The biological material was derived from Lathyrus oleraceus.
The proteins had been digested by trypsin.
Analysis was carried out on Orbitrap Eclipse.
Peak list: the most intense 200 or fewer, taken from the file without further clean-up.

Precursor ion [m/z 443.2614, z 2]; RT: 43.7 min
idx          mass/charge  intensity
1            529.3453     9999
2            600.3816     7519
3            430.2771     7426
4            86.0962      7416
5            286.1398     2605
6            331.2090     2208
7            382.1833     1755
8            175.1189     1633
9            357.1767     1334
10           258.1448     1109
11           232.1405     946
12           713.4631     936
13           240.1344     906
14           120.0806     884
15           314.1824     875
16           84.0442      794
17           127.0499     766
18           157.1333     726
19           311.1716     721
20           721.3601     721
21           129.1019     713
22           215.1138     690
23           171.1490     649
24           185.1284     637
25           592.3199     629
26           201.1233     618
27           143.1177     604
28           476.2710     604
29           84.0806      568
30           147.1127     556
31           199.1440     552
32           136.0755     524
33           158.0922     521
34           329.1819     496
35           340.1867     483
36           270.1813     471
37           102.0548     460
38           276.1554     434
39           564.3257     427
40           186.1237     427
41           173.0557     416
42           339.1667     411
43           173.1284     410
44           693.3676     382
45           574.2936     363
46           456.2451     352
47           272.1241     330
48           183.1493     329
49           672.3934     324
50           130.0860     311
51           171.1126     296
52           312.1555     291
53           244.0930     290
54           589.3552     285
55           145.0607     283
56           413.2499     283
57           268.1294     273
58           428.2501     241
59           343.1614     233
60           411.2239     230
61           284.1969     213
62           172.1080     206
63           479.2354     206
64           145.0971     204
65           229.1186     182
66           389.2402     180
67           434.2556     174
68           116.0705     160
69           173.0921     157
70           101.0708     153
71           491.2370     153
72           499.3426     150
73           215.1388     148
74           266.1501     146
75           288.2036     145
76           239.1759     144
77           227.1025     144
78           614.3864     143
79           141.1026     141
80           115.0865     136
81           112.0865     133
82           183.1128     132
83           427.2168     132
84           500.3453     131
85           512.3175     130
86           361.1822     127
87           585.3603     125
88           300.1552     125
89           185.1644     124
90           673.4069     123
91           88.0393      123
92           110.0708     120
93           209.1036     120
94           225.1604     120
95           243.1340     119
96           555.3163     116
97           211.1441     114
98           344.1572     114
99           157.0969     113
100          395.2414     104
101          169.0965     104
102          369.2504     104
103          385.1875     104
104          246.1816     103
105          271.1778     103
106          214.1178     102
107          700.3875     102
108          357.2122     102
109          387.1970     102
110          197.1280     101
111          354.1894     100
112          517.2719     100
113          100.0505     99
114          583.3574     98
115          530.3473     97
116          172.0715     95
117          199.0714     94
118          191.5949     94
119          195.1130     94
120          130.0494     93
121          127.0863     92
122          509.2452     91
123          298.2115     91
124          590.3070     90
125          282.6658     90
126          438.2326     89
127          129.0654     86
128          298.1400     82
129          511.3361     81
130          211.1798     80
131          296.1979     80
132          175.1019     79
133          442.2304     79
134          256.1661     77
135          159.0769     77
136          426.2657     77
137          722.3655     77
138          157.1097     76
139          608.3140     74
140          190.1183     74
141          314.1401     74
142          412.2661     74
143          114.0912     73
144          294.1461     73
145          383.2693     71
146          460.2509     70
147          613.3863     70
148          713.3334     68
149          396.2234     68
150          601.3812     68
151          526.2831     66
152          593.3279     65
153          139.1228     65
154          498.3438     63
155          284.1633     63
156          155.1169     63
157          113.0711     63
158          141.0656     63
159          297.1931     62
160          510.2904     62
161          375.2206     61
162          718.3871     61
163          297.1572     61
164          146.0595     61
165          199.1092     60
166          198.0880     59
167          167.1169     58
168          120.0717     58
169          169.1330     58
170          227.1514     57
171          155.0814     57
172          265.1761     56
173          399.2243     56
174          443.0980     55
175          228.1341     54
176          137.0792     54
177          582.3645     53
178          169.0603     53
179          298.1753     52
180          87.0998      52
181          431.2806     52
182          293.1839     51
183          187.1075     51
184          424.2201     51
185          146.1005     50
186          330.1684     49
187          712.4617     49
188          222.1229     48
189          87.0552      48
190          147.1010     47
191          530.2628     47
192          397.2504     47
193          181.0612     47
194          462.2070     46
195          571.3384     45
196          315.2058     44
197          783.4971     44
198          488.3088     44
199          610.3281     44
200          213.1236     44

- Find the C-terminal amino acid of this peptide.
  Arginine, symbol R.

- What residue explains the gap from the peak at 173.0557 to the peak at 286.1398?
  Taking the difference yields 113.0841, in agreement with leucine or isoleucine (L/I), residue mass 113.0841.

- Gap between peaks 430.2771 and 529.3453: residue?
  Difference 99.0682, in line with valine (V) (residue mass 99.0684).

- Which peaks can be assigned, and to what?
  175.12,y1 +R
232.14,y2 +G
331.21,y3 +V
430.28,y4 +V
529.35,y5 +V
265.18,y5^2+
600.38,y6 +A
713.46,y7 +L
173.06,b2 +GD
286.14,b3 +L
357.18,b4 +A
456.25,b5 +V
555.32,b6 +V
157.11,y1-18
158.09,y1-17
215.11,y2-17
314.18,y3-17
412.27,y4-18
413.25,y4-17
512.32,y5-17
583.36,y6-17
268.13,b3-18
339.17,b4-18
438.23,b5-18
145.06,a2
258.14,a3
329.18,a4
428.25,a5
434.26,prec-18^2+
129.10,int. VG-28
143.12,int. AV-28
157.10,int. VG
157.13,int. LA-28
171.11,int. AV
171.15,int. VV-28
185.13,int. LA
199.14,int. VV
201.12,int. DL-28
229.12,int. DL
256.17,int. VVG
270.18,int. AVV
284.20,int. LAV
298.21,int. VVV
300.16,int. DLA
369.25,int. AVVV
399.22,int. DLAV
86.10,imm L/I
88.04,imm D
112.09,imm R-17
87.10,imm L/I isotope
431.28,y4 isotope
530.35,y5 isotope
601.38,y6 isotope

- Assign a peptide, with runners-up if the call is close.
  #1 GDLAVVVGR (99%)
Further peaks fit a co-eluting peptide: EGGRPLELSIEK (3+, m/z 443.25): y1 147.11, b3 244.09, y2 276.16, y3 389.24, y4 476.27, y5 589.36, b6 610.33